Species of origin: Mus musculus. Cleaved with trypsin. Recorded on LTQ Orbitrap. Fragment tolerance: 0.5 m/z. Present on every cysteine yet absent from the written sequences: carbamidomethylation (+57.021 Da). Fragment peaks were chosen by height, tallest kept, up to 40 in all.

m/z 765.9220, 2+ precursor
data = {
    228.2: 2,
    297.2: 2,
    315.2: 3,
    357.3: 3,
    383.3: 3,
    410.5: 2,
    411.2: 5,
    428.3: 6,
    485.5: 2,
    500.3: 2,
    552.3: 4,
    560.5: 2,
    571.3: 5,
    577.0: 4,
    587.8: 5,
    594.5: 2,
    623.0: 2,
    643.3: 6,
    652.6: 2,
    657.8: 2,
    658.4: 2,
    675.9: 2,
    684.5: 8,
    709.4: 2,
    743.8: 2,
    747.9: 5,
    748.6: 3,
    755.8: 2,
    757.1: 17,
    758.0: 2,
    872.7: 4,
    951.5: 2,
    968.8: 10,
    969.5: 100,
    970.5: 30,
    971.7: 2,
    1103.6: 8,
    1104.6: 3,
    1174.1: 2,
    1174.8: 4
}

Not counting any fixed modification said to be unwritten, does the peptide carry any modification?
Yes. Modification list: a heavy SILAC label on K5 and a heavy SILAC label on R14.

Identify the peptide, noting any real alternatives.
1. LNEAK(+6)PSTIATSMR(+6) (99%)

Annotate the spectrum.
{"y4": 500.3, "y5": 571.3, "y6": 684.5, "y8": 872.7, "y9": 969.5, "y10": 1103.6, "y11": 1174.8, "y12²⁺": 652.6, "y13²⁺": 709.4, "b2": 228.2, "b3": 357.3, "b4": 428.3, "b4-NH3": 411.2, "precursor-H2O²⁺": 757.1, "y9 iso1": 970.5, "y10 iso1": 1104.6}